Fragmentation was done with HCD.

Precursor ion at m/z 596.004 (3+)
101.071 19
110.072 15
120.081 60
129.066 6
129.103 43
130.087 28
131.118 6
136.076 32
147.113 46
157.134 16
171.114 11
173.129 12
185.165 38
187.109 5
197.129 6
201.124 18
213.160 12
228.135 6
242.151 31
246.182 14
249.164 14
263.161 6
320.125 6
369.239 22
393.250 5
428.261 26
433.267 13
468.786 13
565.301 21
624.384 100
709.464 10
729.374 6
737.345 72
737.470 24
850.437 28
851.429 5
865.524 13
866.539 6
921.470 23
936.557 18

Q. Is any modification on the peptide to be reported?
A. Nope.

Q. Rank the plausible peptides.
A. RLGTPVLQALGDGDFVK
Match confidence: 0.99

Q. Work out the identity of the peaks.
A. {"imm. Q": 101.071, "imm. F": 120.081, "y1-H2O": 129.103, "y1-NH3": 130.087, "y1": 147.113, "LG internal": 171.114, "VL-CO internal": 185.165, "y3²⁺": 197.129, "VL internal": 213.160, "LQ internal": 242.151, "y2": 246.182, "b5²⁺": 263.161, "GDF internal": 320.125, "b7²⁺": 369.239, "y3": 393.250, "b4": 428.261, "b8²⁺": 433.267, "b9²⁺": 468.786, "y5": 565.301, "b6": 624.384, "y7": 737.345, "b7": 737.470, "y8": 850.437, "b8": 865.524, "y9": 921.470, "b9": 936.557}

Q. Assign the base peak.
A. Peak m/z 624.384 -> b6: the first 6 residues (RLGTPV), charge 1+.